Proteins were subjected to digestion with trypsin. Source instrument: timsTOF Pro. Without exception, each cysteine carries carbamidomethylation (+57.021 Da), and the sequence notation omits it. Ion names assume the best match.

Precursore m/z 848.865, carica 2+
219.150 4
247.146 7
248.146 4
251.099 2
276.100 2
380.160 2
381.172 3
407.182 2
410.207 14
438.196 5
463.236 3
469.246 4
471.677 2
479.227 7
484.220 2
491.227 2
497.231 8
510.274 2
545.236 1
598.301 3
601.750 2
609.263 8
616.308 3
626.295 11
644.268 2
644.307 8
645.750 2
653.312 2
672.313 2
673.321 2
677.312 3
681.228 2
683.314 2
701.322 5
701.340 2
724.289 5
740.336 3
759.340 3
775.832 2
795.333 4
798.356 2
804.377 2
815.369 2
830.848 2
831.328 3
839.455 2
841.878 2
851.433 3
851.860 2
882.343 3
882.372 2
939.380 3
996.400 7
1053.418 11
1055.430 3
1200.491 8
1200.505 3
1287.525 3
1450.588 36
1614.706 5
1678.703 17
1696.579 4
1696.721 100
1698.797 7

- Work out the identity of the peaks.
  438.196 y4 | 609.263 y6 +GN | 724.289 y7 +D | 795.333 y8 +A | 882.372 y9 +S | 939.380 y10 +G | 996.400 y11 +G | 1053.418 y12 +G | 1200.491 y13 +F | 1287.525 y14 +S | 644.268 y14^2+ | 1450.588 y15 +Y | 247.146 b2 +FV | 410.207 b3 +Y | 497.231 b4 +S | 644.307 b5 +F | 701.322 b6 +G | 815.369 b8 +GG | 479.227 b4-H2O | 626.295 b5-H2O | 683.314 b6-H2O | 740.336 b7-H2O | 219.150 a2 | 469.246 a4 | 616.308 a5 | 1696.721 precursor | 251.099 int YS

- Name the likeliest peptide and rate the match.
  FVYSFGGGSADGNGSM(+15.99)K
Match confidence: high
Could also be: none

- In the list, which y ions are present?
  y4, y6, y7, y8, y9, y10, y11, y12, y13, y14 and y15.

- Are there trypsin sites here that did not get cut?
  No missed sites.

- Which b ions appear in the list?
  b2, b3, b4, b5, b6 and b8.

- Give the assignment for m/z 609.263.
  m/z 609.263, ion y6, the last 6 residues (GNGSMK), charge 1+.